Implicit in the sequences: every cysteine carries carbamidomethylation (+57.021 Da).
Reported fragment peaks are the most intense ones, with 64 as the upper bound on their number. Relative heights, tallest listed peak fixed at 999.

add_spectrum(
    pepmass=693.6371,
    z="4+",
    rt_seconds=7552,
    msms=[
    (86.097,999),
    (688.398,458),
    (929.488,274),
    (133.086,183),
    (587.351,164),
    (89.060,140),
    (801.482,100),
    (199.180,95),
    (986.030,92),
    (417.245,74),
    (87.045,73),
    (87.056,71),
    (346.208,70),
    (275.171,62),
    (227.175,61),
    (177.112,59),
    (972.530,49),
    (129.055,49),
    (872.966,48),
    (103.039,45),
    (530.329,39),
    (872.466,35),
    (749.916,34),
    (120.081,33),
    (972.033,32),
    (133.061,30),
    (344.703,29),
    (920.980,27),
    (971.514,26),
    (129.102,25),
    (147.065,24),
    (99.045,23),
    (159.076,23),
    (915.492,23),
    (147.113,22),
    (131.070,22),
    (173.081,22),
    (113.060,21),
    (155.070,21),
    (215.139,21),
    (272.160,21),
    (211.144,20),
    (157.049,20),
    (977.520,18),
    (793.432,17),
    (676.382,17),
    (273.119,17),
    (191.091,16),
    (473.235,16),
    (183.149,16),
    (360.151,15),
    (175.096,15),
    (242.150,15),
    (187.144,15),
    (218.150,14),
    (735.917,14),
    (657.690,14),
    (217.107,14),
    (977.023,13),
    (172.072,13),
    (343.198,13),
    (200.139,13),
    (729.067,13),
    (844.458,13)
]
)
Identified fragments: 86.097 = imm L/I | 87.056 = imm N | 120.081 = imm F | 129.102 = y1-18 | 147.113 = y1 | 159.076 = internal TG | 172.072 = internal GN | 183.149 = internal PL-28 | 187.144 = internal IT-28 | 199.180 = a2 | 200.139 = y2-18 | 211.144 = internal PL | 215.139 = internal IT | 218.150 = y2 | 227.175 = b2 | 242.150 = internal GLA | 272.160 = internal ITG | 273.119 = internal TGN | 275.171 = y3 | 343.198 = internal TGLA | 344.703 = y8(2+) | 346.208 = y4 | 360.151 = internal STGN | 417.245 = y5 | 530.329 = y6 | 587.351 = y7 | 657.690 = b18(3+) | 688.398 = y8 | 729.067 = b20(3+) | 749.916 = b13(2+) | 793.432 = b14(2+) | 801.482 = y9 | 872.466 = b16(2+) | 872.966 = b16(2+) iso1 | 920.980 = b17-17(2+) | 929.488 = b17(2+) | 971.514 = b8 | 977.023 = b18-18(2+) | 977.520 = b18-17(2+) | 986.030 = b18(2+)
What it could be:
* ILESDRKEPLFGISTGNLITGLAAGAK, 0.99
Formula: C123H207N33O39
Theoretical neutral mass: 2770.5229 Da
Mass error: -1.3 ppm
Intensity explained: 77%
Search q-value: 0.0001
Taxon: Homo sapiens
Precursor neutral mass: 2770.519 Da

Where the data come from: Sampled organism(s): Homo sapiens. Recorded for this sample: material: liver tissue; extract: insoluble fraction (RIPA pellet re-extraction). Proteolysis: trypsin. The instrument was Q Exactive Plus, and the fragmentation method was HCD.